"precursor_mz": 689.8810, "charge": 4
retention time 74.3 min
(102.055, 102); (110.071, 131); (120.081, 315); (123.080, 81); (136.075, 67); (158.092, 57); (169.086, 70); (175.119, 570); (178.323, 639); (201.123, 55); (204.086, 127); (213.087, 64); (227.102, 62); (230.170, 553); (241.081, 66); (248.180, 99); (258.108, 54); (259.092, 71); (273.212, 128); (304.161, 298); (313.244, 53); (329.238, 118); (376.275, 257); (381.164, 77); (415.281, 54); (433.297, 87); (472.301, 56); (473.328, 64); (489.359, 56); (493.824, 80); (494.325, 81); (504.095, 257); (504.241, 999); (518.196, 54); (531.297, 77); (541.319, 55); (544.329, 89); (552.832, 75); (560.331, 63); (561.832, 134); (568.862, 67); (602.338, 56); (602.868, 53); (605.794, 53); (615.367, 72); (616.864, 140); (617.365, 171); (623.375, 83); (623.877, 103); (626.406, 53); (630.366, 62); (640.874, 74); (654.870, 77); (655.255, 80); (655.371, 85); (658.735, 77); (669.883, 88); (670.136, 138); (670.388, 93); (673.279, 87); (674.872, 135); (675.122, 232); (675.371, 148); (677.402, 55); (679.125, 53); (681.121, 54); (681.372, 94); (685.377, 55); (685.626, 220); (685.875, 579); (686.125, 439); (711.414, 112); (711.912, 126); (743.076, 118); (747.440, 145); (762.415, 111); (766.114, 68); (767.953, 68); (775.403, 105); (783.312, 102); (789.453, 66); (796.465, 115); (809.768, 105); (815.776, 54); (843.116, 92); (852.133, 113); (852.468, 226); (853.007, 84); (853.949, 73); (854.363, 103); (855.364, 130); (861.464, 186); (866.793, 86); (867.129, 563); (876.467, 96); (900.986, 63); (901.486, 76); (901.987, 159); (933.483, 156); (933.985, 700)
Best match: (tmt)-TAEYK(tmt)AWLLGLLRQHGC(mmts)HR
Estimated confidence: very strong
Modified residues: a TMT 6/10/11-plex tag on the N-terminus, a TMT 6/10/11-plex tag on K5 and methylthio (MMTS) blocking on C17
Molecular formula: C118[13C]8H200N34[15N]2O29S2
Monoisotopic mass: 2755.4932 Da
Mass error: +0.6 ppm
Matched intensity: 30%
Precursor neutral mass: 2755.495 Da
Fragment assignments: 685.88: precursor-NH3++++ isotope, 175.12: y1, 230.17: tag ion, 686.13: precursor-NH3++++ 2nd isotope, 685.63: precursor-NH3++++, 861.46: b18+++, 561.83: b6++, 110.07: H immonium, 711.91: b8++ isotope, 796.47: b10++, 711.41: b8++, 783.31: y6, 102.06: E immonium, 655.37: b7++ isotope, 853.01: b11++, 655.26: y5, 654.87: b7++, 531.30: b3, 658.74: b13+++, 766.11: b16+++, 767.95: b9++, 136.08: Y immonium, 158.09: y1-NH3, 685.38: precursor-H2O++++, 518.20: y4, 815.78: b17+++

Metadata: The sample comes from Mus musculus. Sample conditions: strain: C57BL/6J; material: quadriceps muscle; extract: TiO2 phosphopeptide enrichment (acetyl-lysine flow-through); sex: male; mixed groups: young, aged, aged + Corylin, pooled reference. Proteins were subjected to digestion with trypsin. Analysis was carried out on Orbitrap Fusion Lumos.